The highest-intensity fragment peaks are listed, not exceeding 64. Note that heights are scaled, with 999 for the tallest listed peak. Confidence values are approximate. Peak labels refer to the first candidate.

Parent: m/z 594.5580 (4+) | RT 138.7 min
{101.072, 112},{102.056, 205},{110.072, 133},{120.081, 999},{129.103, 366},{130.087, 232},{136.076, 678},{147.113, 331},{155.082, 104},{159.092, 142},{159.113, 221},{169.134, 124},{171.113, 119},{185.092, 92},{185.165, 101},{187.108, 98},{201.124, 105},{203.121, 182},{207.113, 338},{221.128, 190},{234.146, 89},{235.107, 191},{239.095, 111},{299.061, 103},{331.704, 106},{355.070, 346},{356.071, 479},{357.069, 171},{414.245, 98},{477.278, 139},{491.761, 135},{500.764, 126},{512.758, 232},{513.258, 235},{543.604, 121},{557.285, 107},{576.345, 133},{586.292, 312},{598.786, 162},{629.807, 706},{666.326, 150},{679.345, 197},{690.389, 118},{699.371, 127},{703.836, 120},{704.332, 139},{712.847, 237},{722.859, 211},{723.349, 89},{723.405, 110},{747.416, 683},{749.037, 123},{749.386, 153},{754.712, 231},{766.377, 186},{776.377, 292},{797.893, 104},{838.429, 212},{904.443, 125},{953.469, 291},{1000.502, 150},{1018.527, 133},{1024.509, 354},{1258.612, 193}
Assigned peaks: 120.081 -> imm F, 629.807 -> y11++, 747.416 -> b7, 136.076 -> imm Y, 129.103 -> y1-H2O, 1024.509 -> y9, 207.113 -> int(SF-CO), 147.113 -> y1, 586.292 -> y10++, 953.469 -> y8, 513.258 -> y9++ M+1, 512.758 -> y9++, 130.087 -> y1-NH3, 754.712 -> y21+++, 159.113 -> int(SV-CO), 838.429 -> y7, 722.859 -> y13++, 679.345 -> y12++, 1258.612 -> y11, 235.107 -> int(SF), 766.377 -> y14++, 477.278 -> y4, 576.345 -> y5, 1018.527 -> b10, 500.764 -> b10-H2O++, 543.604 -> y15+++, 171.113 -> b2, 690.389 -> b6, 723.405 -> y6, 155.082 -> int(GP), 187.108 -> int(SV), 414.245 -> b4, 185.092 -> int(PS), 234.146 -> y2
Peptide: LGSRLYGPSSVSFADDFVRSSK - 0.99
Formula: C105H163N29O34
Calculated mass: 2374.1917 Da
Precursor error: +4.7 ppm
Matched intensity: 65%
Protein: Serpin H1 (SERPINH1, P50454)
Observed mass: 2374.203 Da
Order taken from the database: S3-R4, L5-Y6, R19-S20

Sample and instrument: This sample is of Homo sapiens origin. Enzyme: trypsin. Method used for fragmentation: HCD.